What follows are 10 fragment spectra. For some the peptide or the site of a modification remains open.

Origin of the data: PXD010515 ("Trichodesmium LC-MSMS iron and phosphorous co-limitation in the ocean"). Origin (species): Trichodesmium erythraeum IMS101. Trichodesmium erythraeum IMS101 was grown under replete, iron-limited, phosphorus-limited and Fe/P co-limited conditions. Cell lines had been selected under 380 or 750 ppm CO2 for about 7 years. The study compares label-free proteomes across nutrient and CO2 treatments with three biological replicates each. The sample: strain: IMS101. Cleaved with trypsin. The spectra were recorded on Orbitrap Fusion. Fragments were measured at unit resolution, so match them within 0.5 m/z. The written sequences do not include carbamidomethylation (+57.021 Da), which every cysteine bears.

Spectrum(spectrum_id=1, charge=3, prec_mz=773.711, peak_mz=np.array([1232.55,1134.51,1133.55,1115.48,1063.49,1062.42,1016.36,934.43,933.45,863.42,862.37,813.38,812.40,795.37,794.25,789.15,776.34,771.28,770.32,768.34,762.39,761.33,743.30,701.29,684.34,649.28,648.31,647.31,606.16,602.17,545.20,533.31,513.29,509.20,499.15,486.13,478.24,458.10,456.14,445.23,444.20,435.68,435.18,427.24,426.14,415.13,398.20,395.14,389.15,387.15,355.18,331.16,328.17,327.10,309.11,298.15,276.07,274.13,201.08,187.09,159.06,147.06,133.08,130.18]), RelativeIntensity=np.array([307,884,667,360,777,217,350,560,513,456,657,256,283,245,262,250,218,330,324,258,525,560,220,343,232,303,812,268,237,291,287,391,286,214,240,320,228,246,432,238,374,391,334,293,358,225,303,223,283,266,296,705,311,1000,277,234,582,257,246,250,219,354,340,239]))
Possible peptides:
1. DCPTQVSVEAVAEATIN[Deamidated]CLLK [high]
Mods: deamidation on N17
Elemental formula: C97H163N25O36S2
Calculated mass: 2318.1134 Da
Matched intensity: 37%
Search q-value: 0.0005
Species: Trichodesmium erythraeum
Interpreted peaks: 648.31 -> y5 | 1133.55 -> y10 | 862.37 -> y7 | 276.07 -> b2 | 761.33 -> y6 | 933.45 -> y8 | 863.42 -> y7 13C | 456.14 -> b4-H2O | 533.31 -> y4 | 147.06 -> y1 | 1016.36 -> b9 | 701.29 -> b6 | 771.28 -> b7-NH3 or b15-H2O++ | 770.32 -> b7-H2O | 1232.55 -> y11 | 649.28 -> y5 13C | 355.18 -> y3-H2O | 602.17 -> b5 | 187.09 -> y3++ or b3++ | 743.30 -> y6-H2O | 1062.42 -> y9

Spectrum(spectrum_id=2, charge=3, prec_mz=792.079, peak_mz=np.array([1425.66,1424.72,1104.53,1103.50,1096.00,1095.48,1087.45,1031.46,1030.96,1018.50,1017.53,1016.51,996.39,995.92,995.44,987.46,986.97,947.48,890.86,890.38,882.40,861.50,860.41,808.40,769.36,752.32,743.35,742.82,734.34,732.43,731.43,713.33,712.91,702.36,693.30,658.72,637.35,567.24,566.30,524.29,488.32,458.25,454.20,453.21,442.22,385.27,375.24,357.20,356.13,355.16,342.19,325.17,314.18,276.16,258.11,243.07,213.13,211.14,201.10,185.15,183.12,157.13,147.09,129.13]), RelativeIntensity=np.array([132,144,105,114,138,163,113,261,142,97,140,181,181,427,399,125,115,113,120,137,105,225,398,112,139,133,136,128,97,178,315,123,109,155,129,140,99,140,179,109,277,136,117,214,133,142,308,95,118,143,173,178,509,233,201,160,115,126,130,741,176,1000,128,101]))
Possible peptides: unknown

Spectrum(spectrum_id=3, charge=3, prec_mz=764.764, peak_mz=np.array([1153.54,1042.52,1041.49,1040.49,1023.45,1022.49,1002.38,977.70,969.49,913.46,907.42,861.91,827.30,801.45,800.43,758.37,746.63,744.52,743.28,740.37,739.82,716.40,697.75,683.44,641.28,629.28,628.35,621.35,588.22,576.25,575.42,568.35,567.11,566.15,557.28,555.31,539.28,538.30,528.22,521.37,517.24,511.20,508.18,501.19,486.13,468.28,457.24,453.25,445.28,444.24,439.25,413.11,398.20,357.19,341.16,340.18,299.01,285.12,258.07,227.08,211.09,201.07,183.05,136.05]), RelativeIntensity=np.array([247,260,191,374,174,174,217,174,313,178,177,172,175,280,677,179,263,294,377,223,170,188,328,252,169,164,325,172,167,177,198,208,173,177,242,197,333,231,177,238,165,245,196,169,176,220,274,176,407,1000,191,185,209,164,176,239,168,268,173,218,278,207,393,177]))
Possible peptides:
1. VGQLITSGVNAPLEIGN[Deamidated]ALPLSK [fairly high]
Mods: deamidation on N17
Elemental formula: C102H174N26O33
Calculated mass: 2291.2737 Da
Matched intensity: 41%
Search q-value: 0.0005
Species: Trichodesmium erythraeum
Interpreted peaks: 444.24 -> y4 | 800.43 -> y8 | 445.28 -> y4 13C | 743.28 -> y7 | 1040.49 -> b11 | 539.28 -> y5-H2O | 628.35 -> y6 | 969.49 -> b10 | 801.45 -> y8 13C | 457.24 -> y9++ | 285.12 -> b3 | 1042.52 -> y10 | 511.20 -> b5 | 557.28 -> y5 | 398.20 -> b4 | 1041.49 -> b11 13C | 913.46 -> y9 | 1022.49 -> b11-H2O | 629.28 -> y6 13C

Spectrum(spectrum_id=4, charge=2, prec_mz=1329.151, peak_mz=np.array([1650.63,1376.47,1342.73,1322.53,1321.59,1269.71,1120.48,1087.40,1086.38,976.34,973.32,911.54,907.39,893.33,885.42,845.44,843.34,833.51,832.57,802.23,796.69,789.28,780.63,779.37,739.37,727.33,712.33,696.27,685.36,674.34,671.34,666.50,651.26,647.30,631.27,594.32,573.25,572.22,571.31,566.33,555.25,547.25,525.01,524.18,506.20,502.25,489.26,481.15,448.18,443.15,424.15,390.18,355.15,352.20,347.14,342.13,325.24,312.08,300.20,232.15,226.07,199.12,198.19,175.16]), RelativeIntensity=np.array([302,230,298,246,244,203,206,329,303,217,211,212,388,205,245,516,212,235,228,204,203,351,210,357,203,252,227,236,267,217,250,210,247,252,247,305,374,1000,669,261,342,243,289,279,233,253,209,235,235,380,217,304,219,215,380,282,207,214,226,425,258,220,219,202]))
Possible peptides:
1. SILEIGM[Oxidation]FTGYSALAMAEALPQN[Deamidated]GR [fairly high]
Mods: oxidation on M7 and deamidation on N23
Elemental formula: C116H185N29O38S2
Calculated mass: 2656.2877 Da
Matched intensity: 27%
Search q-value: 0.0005
Species: Trichodesmium erythraeum
Interpreted peaks: 572.22 -> y5 | 232.15 -> y2 | 907.39 -> b8 | 347.14 -> y3 | 443.15 -> b4 | 573.25 -> y5 13C | 555.25 -> y5-NH3 | 1087.40 -> y10 | 1342.73 -> y13 | 685.36 -> y6 | 885.42 -> y8 | 739.37 -> y7-NH3 | 175.16 -> y1

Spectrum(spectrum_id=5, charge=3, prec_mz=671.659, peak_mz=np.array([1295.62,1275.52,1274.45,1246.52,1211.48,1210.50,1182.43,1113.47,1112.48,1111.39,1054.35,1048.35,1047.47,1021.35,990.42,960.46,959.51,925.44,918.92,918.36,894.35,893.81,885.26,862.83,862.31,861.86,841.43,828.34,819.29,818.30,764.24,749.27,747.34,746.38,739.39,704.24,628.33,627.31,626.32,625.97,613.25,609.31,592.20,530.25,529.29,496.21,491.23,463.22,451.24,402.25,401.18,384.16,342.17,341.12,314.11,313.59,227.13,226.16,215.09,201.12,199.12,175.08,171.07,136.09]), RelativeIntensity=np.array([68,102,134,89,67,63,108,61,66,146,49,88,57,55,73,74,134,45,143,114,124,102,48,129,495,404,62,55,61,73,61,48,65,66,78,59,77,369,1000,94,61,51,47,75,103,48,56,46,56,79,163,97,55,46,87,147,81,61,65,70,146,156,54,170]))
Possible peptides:
1. ILSLM[Oxidation]DEVDGYIPQPER and a sodium ion in place of a proton (+21.982 Da), position not fixed by the fragments [fairly high]
Species: Trichodesmium erythraeum
Interpreted peaks: 626.32 -> y5 | 627.31 -> y5 13C | 136.09 -> Y immonium | 401.18 -> y3 | 175.08 -> y1 | 313.59 -> y5++ | 1111.39 -> b10 | 199.12 -> a2 | 1274.45 -> b11 | 959.51 -> y8 | 894.35 -> y15++ | 529.29 -> y4 | 1275.52 -> b11 13C | 384.16 -> y3-NH3 | 314.11 -> b3 | 227.13 -> b2 | 739.39 -> y6 | 960.46 -> y8 13C | 818.30 -> b7 | 201.12 -> y3++ | 1112.48 -> b10 13C | 609.31 -> y5-NH3 | 1054.35 -> b9

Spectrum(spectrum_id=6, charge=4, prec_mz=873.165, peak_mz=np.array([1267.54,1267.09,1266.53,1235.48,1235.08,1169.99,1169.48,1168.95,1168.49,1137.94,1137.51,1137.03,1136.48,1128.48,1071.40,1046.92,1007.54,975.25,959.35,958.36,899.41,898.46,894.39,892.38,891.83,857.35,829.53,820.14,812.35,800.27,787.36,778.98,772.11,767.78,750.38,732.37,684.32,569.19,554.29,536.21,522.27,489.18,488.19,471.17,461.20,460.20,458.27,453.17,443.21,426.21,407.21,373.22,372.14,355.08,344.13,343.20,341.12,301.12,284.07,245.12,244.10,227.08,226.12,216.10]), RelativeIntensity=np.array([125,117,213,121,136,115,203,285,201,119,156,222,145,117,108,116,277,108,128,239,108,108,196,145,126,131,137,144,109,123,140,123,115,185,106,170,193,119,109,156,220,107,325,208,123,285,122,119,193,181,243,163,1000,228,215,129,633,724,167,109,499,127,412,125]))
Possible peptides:
1. NEGAVPQDFPVPFAHTPSFVGSHITGYDN[Deamidated]M[Oxidation]LK [high]
Mods: deamidation on N29 and oxidation on M30
Elemental formula: C158H229N39O49S
Calculated mass: 3488.6347 Da
Matched intensity: 49%
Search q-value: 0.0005
Species: Trichodesmium erythraeum
Interpreted peaks: 372.14 -> b4 | 301.12 -> b3 | 244.10 -> b2 | 226.12 -> b2-H2O | 407.21 -> y3 | 958.36 -> y8 | 355.08 -> b4-NH3 | 522.27 -> y4 | 344.13 -> a4 | 1266.53 -> y23++ or b24++ | 471.17 -> b5 | 1168.49 -> y21++ | 443.21 -> a5 | 284.07 -> b3-NH3 | 373.22 -> b4 13C | 536.21 -> y9++ | 1137.51 -> b11-NH3 | 1136.48 -> b11-H2O | 892.38 -> y16++ | 857.35 -> y7 | 959.35 -> y8 13C | 216.10 -> a2 | 800.27 -> y6 | 453.17 -> b5-H2O | 1071.40 -> y9

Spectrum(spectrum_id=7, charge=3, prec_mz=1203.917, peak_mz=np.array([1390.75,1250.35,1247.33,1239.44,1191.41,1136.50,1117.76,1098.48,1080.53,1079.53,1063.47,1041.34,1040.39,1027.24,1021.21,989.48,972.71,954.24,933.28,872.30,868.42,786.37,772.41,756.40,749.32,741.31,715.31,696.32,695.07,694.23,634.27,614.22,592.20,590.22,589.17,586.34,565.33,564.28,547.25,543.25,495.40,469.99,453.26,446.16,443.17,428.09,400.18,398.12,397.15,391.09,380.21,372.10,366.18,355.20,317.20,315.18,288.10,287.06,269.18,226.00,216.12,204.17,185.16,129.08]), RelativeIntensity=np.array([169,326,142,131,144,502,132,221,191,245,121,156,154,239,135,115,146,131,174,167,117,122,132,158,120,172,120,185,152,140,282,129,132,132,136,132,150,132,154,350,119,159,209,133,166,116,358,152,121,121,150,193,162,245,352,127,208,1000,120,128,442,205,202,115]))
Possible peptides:
1. SQALIDGAATAVYN[Deamidated]KFPYTTTMQGPNYASTEIGK [medium]
2. SQALIDGAATAVYNKFPYTTTMQ[Deamidated]GPNYASTEIGK [very low]
These differ only in where the modification sits.
Species: Trichodesmium erythraeum
Interpreted peaks for the first candidate: 287.06 -> b3 | 1136.50 -> y11 | 216.12 -> b2 | 400.18 -> b4 | 317.20 -> y3 | 634.27 -> y6 | 1079.53 -> y10 | 1098.48 -> b12 | 204.17 -> y2 | 756.40 -> b8 | 547.25 -> y5 | 446.16 -> y4 | 1117.76 -> y20++ | 269.18 -> b3-H2O | 868.42 -> y8 | 129.08 -> y1-H2O

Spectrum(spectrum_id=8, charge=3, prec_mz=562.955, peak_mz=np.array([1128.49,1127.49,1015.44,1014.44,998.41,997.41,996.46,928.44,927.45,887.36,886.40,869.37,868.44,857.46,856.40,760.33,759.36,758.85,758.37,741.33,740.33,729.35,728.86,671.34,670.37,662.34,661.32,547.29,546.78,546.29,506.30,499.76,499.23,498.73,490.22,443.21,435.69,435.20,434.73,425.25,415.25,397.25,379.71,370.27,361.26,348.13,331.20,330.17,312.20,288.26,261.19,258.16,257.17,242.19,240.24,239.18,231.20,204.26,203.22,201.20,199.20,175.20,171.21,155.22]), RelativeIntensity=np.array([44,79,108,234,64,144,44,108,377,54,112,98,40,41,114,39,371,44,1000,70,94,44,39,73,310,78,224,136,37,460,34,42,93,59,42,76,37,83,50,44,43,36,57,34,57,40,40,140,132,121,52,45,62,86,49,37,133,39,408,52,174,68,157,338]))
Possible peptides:
1. VMESLIQQPN[Deamidated]GKGER [fairly high]
Mods: deamidation on N10
Elemental formula: C70H119N21O25S
Calculated mass: 1685.8407 Da
Matched intensity: 47%
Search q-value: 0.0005
Species: Trichodesmium erythraeum
Interpreted peaks: 758.37 -> y7 | 546.29 -> y5 | 203.22 -> a2 | 1014.44 -> y9 | 661.32 -> y6 | 231.20 -> b2 | 886.40 -> y8 | 1015.44 -> y9 13C | 869.37 -> y8-NH3 | 740.33 -> y7-H2O | 499.23 -> y9-NH3++ or y9-H2O++ | 1127.49 -> y10 | 662.34 -> y6 13C | 175.20 -> y1 | 379.71 -> y7++ | 361.26 -> y3 | 887.36 -> y8 13C | 434.73 -> y8-H2O++ | 996.46 -> y9-H2O | 1128.49 -> y10 13C | 868.44 -> y8-H2O | 728.86 -> y13++

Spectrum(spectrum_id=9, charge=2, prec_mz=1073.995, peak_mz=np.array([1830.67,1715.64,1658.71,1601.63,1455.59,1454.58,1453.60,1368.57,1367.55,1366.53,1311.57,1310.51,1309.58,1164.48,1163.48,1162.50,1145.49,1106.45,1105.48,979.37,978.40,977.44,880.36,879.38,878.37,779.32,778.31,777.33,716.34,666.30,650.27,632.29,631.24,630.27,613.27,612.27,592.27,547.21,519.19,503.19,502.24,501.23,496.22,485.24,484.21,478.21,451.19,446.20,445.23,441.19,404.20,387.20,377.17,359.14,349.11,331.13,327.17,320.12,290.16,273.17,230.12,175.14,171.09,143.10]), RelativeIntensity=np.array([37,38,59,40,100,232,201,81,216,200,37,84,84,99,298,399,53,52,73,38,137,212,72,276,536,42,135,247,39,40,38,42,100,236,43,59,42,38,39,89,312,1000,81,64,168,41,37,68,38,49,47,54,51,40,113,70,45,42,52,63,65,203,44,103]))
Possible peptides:
1. GIFN[Deamidated]GGFSGFGQVTFEPNDR [fairly high]
Mods: deamidation on N4
Elemental formula: C97H135N25O31
Calculated mass: 2145.9756 Da
Matched intensity: 72%
Species: Trichodesmium erythraeum
Interpreted peaks: 501.23 -> y4 | 878.37 -> y7 | 1162.50 -> y10 | 502.24 -> y4 13C | 1163.48 -> y10 13C | 879.38 -> y7 13C | 777.33 -> y6 | 630.27 -> y5 | 977.44 -> y8 | 175.14 -> y1 | 1453.60 -> y13 | 1366.53 -> y12 | 484.21 -> y4-NH3 | 978.40 -> y8 13C | 778.31 -> y6 13C | 143.10 -> a2 | 631.24 -> y5 13C | 1310.51 -> y11 13C | 1309.58 -> y11 | 1105.48 -> y9 | 485.24 -> y4-NH3 13C | 273.17 -> y2-NH3 | 612.27 -> y5-H2O | 387.20 -> y3-NH3 | 1145.49 -> y10-NH3 | 1106.45 -> y9 13C | 404.20 -> y3 | 171.09 -> b2 | 666.30 -> a7 | 519.19 -> a6 | 547.21 -> b6

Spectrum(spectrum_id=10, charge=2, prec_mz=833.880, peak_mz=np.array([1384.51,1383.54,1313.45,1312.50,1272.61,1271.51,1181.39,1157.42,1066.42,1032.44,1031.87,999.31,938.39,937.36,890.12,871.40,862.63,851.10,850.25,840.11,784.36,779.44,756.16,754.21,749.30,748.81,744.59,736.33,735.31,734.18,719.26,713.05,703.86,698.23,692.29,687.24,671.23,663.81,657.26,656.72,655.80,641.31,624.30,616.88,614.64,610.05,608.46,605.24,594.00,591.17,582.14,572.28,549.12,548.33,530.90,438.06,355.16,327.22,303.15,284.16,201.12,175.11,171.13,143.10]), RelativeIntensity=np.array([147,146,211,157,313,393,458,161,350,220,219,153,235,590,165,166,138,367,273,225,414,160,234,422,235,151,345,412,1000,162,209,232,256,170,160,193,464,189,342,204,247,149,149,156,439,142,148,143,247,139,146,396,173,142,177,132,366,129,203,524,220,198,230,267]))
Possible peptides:
1. GILAMDESN[Deamidated]GTCNKR [medium]
2. GILAMDESNGTCN[Deamidated]KR [very low]
These differ only in where the modification sits.
Species: Trichodesmium erythraeum
Interpreted peaks for the first candidate: 735.31 -> y6 | 937.36 -> y8 | 284.16 -> b3 | 1181.39 -> y10 | 736.33 -> y6 13C | 355.16 -> b4 | 1066.42 -> y9 | 657.26 -> y11++ | 850.25 -> y7 | 143.10 -> a2 | 938.39 -> y8 13C | 171.13 -> b2 | 303.15 -> y2 | 175.11 -> y1 | 692.29 -> y12++ | 1312.50 -> y11 | 748.81 -> y13++ | 1384.51 -> y12 13C | 1383.54 -> y12 | 591.17 -> y10++ | 327.22 -> a4